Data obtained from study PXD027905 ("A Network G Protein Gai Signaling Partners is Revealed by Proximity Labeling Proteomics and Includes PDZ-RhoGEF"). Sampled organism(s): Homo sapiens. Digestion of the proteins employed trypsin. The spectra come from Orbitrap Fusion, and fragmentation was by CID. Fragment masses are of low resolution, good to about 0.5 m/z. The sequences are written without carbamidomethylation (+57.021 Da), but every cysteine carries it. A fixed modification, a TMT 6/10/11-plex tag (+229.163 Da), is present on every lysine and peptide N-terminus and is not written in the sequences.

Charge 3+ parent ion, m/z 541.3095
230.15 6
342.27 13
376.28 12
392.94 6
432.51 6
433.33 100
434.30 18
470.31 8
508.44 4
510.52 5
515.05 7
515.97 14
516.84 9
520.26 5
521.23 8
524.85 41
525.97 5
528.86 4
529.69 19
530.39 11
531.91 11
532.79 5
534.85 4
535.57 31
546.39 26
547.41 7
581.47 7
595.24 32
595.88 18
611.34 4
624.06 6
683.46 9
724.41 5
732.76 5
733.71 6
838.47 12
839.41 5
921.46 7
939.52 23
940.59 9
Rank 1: YMSINTHLGK
Confidence in the match: high, 99%
Modifications: only the fixed ones
Mass error: +0.2 ppm
Measured neutral mass: 1620.907 Da
Assignments:
y2 433.33
b8^2+ 595.24
precursor-H2O^3+ 535.57
y3 546.39
b6 939.52
b7-H2O^2+ 529.69
y2 isotope 434.30
y4^2+ 342.27
y1 376.28
b5 838.47
b6 isotope 940.59
y4 683.46
b6^2+ 470.31
b6-H2O 921.46
y3 isotope 547.41
y5^2+ 392.94
b9^2+ 624.06
b4 724.41
b5 isotope 839.41
b3 611.34